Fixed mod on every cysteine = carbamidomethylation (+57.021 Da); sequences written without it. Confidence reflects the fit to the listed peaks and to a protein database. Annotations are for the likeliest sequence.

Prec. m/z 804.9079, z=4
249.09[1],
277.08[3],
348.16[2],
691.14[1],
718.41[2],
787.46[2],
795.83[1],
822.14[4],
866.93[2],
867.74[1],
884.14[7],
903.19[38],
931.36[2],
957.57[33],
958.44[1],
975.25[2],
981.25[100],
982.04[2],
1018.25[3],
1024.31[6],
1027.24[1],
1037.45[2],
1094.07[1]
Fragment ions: 277.08 b2+, 348.16 b3+, 822.14 y22+++, 884.14 y23+++, 903.19 y24+++, 957.57 y25+++
Peptide: FEAYGWNYLLVKDGNDLEEIDKAITTAK
Estimated confidence: highly likely, 90%
Elemental formula: C147H222N34O47
Intensity explained: 40%
Backbone bonds with an ion: 5 of 27

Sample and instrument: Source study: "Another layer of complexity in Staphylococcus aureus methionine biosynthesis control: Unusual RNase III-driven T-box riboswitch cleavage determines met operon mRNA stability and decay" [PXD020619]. The sample derives from Staphylococcus aureus subsp. aureus str. Newman. Sample details: strain: Newman; material: cells; medium: chemically defined medium without methionine; treatment: methionine addition after methionine deprivation; dose: 10 mM methionine. Cleaved with trypsin. Fragment masses are of low resolution, good to about 0.5 m/z.